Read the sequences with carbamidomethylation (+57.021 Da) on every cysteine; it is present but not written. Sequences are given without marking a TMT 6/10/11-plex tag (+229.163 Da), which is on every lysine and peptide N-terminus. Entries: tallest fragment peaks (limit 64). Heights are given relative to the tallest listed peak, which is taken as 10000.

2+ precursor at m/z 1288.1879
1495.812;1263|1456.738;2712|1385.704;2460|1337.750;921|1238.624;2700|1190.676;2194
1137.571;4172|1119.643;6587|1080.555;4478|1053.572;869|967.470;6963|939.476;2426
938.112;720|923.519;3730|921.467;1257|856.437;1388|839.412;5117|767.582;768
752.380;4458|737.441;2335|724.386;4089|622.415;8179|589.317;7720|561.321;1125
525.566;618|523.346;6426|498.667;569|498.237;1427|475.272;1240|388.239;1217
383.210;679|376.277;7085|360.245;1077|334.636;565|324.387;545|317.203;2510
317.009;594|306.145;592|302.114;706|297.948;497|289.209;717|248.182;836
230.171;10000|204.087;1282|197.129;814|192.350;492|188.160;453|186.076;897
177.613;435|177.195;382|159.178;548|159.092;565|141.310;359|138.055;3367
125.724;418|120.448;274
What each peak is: 376.277 is y1, 523.346 is y2, 622.415 is y3, 737.441 is y4, 923.519 is y5, 1119.643 is y7, 1190.676 is y8, 1337.750 is y9, 1495.812 is y11, 317.203 is b1, 388.239 is b2, 475.272 is b3, 589.317 is b4, 752.380 is b5, 839.412 is b6, 967.470 is b7, 1080.555 is b8, 1137.571 is b9, 1238.624 is b10, 1385.704 is b11, 1456.738 is b12, 289.209 is a1, 360.245 is a2, 561.321 is a4, 724.386 is a5, 939.476 is a7, 197.129 is internal PV, 302.114 is internal WD, 306.145 is internal GTF, 383.210 is internal PVW, 498.237 is internal PVWD, 159.092 is W immonium, 230.171 is whole tag
Best hit: SASNYSQLGTFAPVWDVFK (very strong, 99%)
Modifications: only the fixed ones; Chemical formula: C115[13C]8H181N25[15N]2O33; Theoretical neutral mass: 2574.3524 Da; Precursor mass error: +3.4 ppm; Bond coverage: 17 of 18; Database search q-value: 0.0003; Protein match: F-BAR domain only protein 2 (FCHO2, Q0JRZ9); Neutral mass: 2574.361 Da; Residues the ladder does not order: P13-V14

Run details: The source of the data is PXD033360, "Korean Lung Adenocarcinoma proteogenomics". Biological source: Homo sapiens. Experimental condition: material: lung tissue; clinical group: never-smoker lung adenocarcinoma without EGFR or ALK alteration; extract: tryptic peptides, high-pH reversed-phase fraction, global proteome; fraction: 18. The protease here was trypsin. How were the spectra acquired? On Q Exactive, using HCD.